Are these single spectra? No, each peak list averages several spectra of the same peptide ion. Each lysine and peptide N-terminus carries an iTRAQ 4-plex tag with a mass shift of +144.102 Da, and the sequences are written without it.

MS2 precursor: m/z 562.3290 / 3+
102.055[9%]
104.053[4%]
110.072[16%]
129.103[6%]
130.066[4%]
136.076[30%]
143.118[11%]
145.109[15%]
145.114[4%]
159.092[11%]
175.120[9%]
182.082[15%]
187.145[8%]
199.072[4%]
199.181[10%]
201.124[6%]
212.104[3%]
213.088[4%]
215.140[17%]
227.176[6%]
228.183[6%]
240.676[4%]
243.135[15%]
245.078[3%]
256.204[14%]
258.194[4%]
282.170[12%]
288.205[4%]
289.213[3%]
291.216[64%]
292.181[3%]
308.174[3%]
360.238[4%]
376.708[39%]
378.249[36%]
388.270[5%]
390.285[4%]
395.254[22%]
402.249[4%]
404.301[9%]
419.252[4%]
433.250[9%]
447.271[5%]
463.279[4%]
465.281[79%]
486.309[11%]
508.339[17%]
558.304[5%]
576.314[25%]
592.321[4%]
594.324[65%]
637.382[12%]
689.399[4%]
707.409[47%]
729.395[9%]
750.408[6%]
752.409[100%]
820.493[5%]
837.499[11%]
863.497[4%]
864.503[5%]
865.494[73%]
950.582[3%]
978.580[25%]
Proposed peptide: HLIEDLIIESSK (almost certain)
Modified residues: only the fixed ones; Calculated monoisotopic mass: 1683.9651 Da; Bond coverage: 11 of 11; Residues the ladder does not order: none
Assigned peaks:
102.055[9%] [imm. E]
104.053[4%] [?]
110.072[16%] [imm. H]
129.103[6%] [?]
130.066[4%] [?]
136.076[30%] [?]
143.118[11%] [?]
145.109[15%] [tag ion]
145.114[4%] [?]
159.092[11%] [?]
175.120[9%] [?]
182.082[15%] [?]
187.145[8%] [?]
199.072[4%] [?]
199.181[10%] [internal LI-CO]
201.124[6%] [?]
212.104[3%] [?]
213.088[4%] [?]
215.140[17%] [internal IE-CO]
227.176[6%] [internal LI]
228.183[6%] [?]
240.676[4%] [?]
243.135[15%] [internal IE]
245.078[3%] [internal ED]
256.204[14%] [?]
258.194[4%] [?]
282.170[12%] [b1]
288.205[4%] [?]
289.213[3%] [?]
291.216[64%] [y1]
292.181[3%] [?]
308.174[3%] [?]
360.238[4%] [y2-H2O]
376.708[39%] [b5 2+]
378.249[36%] [y2]
388.270[5%] [?]
390.285[4%] [?]
395.254[22%] [b2]
402.249[4%] [?]
404.301[9%] [?]
419.252[4%] [?]
433.250[9%] [b6 2+]
447.271[5%] [y3-H2O]
463.279[4%] [?]
465.281[79%] [y3]
486.309[11%] [?]
508.339[17%] [b3]
558.304[5%] [?]
576.314[25%] [y4-H2O]
592.321[4%] [?]
594.324[65%] [y4]
637.382[12%] [b4]
689.399[4%] [y5-H2O]
707.409[47%] [y5]
729.395[9%] [?]
750.408[6%] [?]
752.409[100%] [b5]
820.493[5%] [y6]
837.499[11%] [a6]
863.497[4%] [?]
864.503[5%] [?]
865.494[73%] [b6]
950.582[3%] [a7]
978.580[25%] [b7]

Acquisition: Sample from Plasmodium falciparum. Fragmented using HCD.